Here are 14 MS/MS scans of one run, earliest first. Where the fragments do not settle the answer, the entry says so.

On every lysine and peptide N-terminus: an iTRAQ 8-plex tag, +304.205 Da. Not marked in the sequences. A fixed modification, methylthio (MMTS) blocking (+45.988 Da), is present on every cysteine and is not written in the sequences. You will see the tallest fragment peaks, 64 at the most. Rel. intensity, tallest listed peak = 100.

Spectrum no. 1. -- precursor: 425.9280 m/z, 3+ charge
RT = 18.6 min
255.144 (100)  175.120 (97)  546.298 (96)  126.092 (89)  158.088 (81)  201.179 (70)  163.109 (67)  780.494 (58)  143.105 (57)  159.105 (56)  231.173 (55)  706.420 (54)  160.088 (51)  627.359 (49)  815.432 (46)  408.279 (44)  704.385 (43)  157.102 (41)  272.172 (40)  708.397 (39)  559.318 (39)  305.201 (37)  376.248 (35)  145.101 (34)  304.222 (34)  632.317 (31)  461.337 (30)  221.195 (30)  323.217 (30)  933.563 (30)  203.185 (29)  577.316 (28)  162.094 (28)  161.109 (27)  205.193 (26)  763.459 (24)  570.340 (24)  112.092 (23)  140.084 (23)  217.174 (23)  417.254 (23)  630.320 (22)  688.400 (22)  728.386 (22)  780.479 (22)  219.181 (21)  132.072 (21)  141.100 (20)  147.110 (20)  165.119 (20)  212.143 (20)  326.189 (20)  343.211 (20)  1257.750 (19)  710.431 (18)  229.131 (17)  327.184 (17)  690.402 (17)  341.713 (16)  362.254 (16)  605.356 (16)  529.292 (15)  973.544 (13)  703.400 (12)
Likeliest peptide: unknown

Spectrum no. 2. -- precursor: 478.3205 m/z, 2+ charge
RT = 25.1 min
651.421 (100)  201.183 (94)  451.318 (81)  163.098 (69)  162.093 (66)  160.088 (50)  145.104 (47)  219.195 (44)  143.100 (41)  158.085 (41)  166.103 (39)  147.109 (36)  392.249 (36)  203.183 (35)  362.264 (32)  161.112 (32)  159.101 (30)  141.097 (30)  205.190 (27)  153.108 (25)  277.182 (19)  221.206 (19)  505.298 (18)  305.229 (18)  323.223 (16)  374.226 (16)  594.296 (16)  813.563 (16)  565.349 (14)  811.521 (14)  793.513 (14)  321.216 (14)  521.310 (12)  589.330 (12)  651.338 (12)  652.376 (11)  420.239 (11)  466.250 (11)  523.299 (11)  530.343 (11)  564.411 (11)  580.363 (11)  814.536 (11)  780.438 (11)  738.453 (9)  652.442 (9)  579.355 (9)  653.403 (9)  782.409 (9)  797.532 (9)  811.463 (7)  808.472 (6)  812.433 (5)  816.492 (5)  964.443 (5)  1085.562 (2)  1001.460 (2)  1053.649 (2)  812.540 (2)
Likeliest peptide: unknown

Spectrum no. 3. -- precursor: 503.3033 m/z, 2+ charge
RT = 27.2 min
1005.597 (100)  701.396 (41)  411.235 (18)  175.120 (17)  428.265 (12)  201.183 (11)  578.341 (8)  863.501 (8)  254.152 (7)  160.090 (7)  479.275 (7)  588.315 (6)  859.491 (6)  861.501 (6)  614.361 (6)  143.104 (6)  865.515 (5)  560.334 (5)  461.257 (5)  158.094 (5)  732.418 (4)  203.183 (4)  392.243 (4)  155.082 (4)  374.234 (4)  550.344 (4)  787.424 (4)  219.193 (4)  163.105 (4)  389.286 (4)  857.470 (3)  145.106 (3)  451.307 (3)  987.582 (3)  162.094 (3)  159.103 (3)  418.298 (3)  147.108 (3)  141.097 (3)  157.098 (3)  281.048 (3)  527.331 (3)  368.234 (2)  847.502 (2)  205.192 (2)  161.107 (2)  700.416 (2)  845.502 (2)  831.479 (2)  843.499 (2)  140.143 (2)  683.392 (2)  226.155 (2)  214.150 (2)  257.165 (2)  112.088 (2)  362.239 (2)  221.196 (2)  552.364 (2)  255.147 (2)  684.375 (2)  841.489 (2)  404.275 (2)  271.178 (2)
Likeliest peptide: SSVPGVR
Chance of being right: 0.60
Other possibilities: another sequence or form (0.40)
Identified fragments:
1005.597 (100)(parent)  701.396 (41)(unassigned)  411.235 (18)(y(4)-NH3)  175.120 (17)(y(1))  428.265 (12)(y(4))  201.183 (11)(unassigned)  578.341 (8)(b(3))  863.501 (8)(unassigned)  254.152 (7)(internal VPG)  160.090 (7)(unassigned)  479.275 (7)(b(2))  588.315 (6)(unassigned)  859.491 (6)(unassigned)  861.501 (6)(unassigned)  614.361 (6)(y(6))  143.104 (6)(unassigned)  865.515 (5)(unassigned)  560.334 (5)(b(3)-H2O)  461.257 (5)(b(2)-H2O)  158.094 (5)(y(1)-NH3)  732.418 (4)(b(5))  203.183 (4)(unassigned)  392.243 (4)(b(1))  155.082 (4)(unassigned)  374.234 (4)(unassigned)  550.344 (4)(a(3))  787.424 (4)(unassigned)  219.193 (4)(unassigned)  163.105 (4)(unassigned)  389.286 (4)(unassigned)  857.470 (3)(unassigned)  145.106 (3)(unassigned)  451.307 (3)(unassigned)  987.582 (3)(unassigned)  162.094 (3)(unassigned)  159.103 (3)(unassigned)  418.298 (3)(unassigned)  147.108 (3)(unassigned)  141.097 (3)(unassigned)  157.098 (3)(unassigned)  281.048 (3)(unassigned)  527.331 (3)(y(5))  368.234 (2)(unassigned)  847.502 (2)(unassigned)  205.192 (2)(unassigned)  161.107 (2)(unassigned)  700.416 (2)(unassigned)  845.502 (2)(unassigned)  831.479 (2)(b(6))  843.499 (2)(unassigned)  140.143 (2)(unassigned)  683.392 (2)(unassigned)  226.155 (2)(unassigned)  214.150 (2)(unassigned)  257.165 (2)(y(2)-NH3)  112.088 (2)(imm. R-NH3)  362.239 (2)(unassigned)  221.196 (2)(unassigned)  552.364 (2)(unassigned)  255.147 (2)(unassigned)  684.375 (2)(unassigned)  841.489 (2)(unassigned)  404.275 (2)(unassigned)  271.178 (2)(unassigned)

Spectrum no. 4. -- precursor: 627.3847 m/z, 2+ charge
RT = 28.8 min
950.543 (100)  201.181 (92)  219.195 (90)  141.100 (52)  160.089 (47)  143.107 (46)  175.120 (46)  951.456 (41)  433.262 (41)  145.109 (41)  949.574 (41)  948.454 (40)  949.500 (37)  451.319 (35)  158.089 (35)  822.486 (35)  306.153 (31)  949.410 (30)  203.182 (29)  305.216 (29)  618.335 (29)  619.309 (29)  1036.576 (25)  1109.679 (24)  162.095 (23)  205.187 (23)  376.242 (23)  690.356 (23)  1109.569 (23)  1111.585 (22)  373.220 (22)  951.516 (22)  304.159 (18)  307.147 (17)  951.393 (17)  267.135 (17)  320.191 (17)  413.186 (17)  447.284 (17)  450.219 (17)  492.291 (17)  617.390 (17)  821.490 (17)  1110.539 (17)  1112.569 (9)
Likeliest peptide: none found

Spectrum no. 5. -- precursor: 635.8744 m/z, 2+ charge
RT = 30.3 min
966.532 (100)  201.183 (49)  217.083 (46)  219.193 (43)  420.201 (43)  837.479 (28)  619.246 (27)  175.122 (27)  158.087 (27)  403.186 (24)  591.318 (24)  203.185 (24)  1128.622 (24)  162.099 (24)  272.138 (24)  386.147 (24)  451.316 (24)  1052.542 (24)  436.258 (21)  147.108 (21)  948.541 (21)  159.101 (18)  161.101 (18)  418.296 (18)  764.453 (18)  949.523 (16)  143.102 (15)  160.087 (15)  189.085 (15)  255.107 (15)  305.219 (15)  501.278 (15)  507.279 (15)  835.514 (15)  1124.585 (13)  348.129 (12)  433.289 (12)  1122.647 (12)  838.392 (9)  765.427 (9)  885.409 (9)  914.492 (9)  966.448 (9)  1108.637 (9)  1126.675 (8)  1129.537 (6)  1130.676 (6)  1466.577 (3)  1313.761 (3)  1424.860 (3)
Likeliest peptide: none found

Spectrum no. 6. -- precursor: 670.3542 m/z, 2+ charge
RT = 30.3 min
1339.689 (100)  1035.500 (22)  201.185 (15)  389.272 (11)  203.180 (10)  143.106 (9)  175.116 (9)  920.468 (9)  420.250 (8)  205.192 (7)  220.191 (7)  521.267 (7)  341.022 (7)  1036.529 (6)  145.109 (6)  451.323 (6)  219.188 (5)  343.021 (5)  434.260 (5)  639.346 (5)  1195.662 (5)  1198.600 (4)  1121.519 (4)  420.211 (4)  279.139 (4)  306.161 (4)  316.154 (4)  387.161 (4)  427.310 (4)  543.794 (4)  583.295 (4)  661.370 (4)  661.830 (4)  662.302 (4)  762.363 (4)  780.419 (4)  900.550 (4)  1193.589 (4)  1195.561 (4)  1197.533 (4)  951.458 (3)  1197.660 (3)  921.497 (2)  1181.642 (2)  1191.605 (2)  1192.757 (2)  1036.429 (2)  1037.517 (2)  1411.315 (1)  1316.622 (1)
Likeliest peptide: no reliable match

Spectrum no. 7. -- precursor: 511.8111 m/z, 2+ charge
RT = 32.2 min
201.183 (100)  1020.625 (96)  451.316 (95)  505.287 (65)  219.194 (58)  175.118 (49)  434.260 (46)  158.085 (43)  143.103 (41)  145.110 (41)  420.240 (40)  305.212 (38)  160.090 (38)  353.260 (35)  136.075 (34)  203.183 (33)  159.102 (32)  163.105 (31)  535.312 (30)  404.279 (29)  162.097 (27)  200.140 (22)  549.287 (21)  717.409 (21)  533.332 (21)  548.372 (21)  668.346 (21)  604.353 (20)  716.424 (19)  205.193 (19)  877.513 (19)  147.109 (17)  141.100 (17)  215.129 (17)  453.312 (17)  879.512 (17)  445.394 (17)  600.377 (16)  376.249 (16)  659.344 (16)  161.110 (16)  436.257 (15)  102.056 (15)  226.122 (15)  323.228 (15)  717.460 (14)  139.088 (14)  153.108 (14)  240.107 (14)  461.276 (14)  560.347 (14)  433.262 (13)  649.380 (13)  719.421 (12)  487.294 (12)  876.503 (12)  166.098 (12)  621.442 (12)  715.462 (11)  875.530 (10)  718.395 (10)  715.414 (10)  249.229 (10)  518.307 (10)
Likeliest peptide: no peptide assigned

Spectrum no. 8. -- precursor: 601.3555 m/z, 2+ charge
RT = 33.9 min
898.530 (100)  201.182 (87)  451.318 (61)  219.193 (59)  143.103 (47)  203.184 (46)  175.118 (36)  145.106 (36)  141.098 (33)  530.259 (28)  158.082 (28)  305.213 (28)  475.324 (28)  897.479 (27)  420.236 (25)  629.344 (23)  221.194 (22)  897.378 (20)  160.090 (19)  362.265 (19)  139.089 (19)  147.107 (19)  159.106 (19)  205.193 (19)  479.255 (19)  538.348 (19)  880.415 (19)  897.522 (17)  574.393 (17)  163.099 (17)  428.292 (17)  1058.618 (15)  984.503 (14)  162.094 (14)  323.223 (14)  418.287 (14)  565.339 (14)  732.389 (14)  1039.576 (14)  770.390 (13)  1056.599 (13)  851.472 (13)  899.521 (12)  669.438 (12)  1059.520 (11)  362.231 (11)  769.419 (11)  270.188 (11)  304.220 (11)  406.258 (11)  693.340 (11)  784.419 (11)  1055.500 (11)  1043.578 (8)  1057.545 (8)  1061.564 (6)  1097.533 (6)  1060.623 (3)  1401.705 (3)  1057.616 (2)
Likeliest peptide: unassigned

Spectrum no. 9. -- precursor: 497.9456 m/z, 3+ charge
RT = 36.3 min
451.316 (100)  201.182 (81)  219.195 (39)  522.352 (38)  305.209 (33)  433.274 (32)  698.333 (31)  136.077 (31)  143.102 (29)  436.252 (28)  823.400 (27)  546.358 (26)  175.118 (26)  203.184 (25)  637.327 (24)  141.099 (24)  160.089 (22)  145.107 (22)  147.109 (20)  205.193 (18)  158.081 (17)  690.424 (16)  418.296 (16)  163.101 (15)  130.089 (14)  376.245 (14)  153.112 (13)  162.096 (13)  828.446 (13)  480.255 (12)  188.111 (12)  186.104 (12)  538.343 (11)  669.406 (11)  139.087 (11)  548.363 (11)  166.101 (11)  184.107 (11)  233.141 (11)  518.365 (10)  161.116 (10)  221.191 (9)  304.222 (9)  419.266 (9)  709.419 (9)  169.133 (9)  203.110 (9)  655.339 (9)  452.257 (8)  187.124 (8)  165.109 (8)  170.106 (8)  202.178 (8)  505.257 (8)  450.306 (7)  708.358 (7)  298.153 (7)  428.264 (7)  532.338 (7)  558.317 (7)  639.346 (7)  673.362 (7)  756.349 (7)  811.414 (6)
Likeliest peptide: MSNADFAK
Chance of being right: 0.75
Other possibilities: another sequence or form (0.25)
Identified fragments:
451.316 (100)(y(1))  201.182 (81)(unassigned)  219.195 (39)(unassigned)  522.352 (38)(y(2))  305.209 (33)(intact tag)  433.274 (32)(unassigned)  698.333 (31)(unassigned)  136.077 (31)(unassigned)  143.102 (29)(unassigned)  436.252 (28)(b(1))  823.400 (27)(b(5))  546.358 (26)(unassigned)  175.118 (26)(unassigned)  203.184 (25)(unassigned)  637.327 (24)(b(3))  141.099 (24)(unassigned)  160.089 (22)(unassigned)  145.107 (22)(unassigned)  147.109 (20)(unassigned)  205.193 (18)(unassigned)  158.081 (17)(unassigned)  690.424 (16)(unassigned)  418.296 (16)(unassigned)  163.101 (15)(unassigned)  130.089 (14)(unassigned)  376.245 (14)(unassigned)  153.112 (13)(unassigned)  162.096 (13)(unassigned)  828.446 (13)(unassigned)  480.255 (12)(unassigned)  188.111 (12)(unassigned)  186.104 (12)(unassigned)  538.343 (11)(unassigned)  669.406 (11)(unassigned)  139.087 (11)(unassigned)  548.363 (11)(unassigned)  166.101 (11)(unassigned)  184.107 (11)(unassigned)  233.141 (11)(unassigned)  518.365 (10)(unassigned)  161.116 (10)(unassigned)  221.191 (9)(unassigned)  304.222 (9)(unassigned)  419.266 (9)(unassigned)  709.419 (9)(unassigned)  169.133 (9)(unassigned)  203.110 (9)(unassigned)  655.339 (9)(unassigned)  452.257 (8)(unassigned)  187.124 (8)(unassigned)  165.109 (8)(unassigned)  170.106 (8)(unassigned)  202.178 (8)(unassigned)  505.257 (8)(unassigned)  450.306 (7)(unassigned)  708.358 (7)(b(4))  298.153 (7)(unassigned)  428.264 (7)(unassigned)  532.338 (7)(unassigned)  558.317 (7)(unassigned)  639.346 (7)(unassigned)  673.362 (7)(unassigned)  756.349 (7)(unassigned)  811.414 (6)(unassigned)

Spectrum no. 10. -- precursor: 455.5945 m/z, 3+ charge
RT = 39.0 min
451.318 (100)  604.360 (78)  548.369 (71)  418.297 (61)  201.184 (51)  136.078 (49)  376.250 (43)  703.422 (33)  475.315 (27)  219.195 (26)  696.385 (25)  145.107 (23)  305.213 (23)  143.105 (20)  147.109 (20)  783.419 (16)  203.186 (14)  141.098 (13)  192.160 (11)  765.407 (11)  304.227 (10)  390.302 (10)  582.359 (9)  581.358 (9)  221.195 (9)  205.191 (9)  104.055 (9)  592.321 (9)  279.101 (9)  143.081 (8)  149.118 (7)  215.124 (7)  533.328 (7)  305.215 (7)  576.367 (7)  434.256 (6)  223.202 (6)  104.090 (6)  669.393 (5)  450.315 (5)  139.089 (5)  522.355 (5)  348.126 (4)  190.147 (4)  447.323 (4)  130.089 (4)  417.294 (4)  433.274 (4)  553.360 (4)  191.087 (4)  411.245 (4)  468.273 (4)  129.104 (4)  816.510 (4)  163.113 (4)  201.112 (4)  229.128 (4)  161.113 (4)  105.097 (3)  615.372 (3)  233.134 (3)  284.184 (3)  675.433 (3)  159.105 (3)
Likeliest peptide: not identified

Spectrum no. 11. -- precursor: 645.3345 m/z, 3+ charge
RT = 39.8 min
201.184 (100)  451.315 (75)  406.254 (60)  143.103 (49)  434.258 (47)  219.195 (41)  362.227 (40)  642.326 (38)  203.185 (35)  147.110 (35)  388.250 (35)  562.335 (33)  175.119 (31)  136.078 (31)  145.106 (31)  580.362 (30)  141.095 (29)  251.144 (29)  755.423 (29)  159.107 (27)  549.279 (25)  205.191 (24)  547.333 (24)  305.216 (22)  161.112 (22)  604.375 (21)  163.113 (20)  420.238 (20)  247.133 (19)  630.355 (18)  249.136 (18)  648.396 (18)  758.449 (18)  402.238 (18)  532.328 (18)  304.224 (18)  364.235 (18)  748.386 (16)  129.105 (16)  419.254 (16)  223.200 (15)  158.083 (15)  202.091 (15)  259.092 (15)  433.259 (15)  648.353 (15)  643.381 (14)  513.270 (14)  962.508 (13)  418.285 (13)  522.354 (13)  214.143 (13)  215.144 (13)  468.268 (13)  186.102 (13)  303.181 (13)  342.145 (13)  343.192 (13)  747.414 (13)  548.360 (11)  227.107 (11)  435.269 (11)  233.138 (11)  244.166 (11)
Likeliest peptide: none found

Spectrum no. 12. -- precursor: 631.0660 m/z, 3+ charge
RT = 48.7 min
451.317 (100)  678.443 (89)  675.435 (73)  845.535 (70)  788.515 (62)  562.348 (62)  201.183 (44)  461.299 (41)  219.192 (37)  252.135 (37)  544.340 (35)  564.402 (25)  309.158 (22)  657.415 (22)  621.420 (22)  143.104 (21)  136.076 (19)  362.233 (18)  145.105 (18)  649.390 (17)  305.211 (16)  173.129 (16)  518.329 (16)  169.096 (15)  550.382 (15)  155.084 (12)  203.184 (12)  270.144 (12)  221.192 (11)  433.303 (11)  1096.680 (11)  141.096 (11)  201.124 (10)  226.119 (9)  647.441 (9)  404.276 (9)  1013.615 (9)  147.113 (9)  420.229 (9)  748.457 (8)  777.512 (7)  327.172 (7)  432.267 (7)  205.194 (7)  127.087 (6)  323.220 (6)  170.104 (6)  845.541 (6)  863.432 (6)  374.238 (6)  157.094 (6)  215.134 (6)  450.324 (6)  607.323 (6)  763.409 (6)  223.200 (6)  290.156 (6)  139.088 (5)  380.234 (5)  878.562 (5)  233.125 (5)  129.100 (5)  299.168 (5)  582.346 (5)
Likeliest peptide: unknown

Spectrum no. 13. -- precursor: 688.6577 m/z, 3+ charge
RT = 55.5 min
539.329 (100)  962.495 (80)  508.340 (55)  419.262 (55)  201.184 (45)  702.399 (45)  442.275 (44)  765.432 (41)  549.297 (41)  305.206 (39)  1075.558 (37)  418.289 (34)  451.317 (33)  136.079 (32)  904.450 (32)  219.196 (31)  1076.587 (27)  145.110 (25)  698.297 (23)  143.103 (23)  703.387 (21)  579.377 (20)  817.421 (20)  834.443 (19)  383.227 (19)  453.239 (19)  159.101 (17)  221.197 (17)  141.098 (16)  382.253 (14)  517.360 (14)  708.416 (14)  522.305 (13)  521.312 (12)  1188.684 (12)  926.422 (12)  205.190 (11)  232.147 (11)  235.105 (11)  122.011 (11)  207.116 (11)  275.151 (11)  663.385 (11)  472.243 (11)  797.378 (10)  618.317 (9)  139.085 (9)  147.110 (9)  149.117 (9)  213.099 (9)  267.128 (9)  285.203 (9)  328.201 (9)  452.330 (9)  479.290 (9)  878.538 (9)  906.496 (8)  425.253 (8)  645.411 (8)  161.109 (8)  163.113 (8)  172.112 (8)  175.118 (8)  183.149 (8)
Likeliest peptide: none found

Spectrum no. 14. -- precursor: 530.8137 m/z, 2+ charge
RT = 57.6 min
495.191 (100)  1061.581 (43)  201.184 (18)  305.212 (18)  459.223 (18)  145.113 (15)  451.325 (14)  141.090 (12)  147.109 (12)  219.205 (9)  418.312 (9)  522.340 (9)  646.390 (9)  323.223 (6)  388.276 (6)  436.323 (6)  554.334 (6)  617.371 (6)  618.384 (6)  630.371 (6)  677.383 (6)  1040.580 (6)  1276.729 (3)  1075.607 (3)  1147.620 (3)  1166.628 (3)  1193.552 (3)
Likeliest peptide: no peptide assigned

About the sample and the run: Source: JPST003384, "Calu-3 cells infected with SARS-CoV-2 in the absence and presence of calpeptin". The analysed material came from Homo sapiens. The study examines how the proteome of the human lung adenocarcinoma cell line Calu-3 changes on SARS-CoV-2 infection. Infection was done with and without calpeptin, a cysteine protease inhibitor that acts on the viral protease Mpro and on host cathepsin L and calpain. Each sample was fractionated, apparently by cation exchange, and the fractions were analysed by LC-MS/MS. Cell lysate proteins digested and fractionated (apparently cation exchange, CEX fractions); 85 min LC gradient on a TripleTOF 5600. The sample: strain: Calu-3; material: cells. Cleaved with trypsin. Spectrometer: TripleTOF 5600.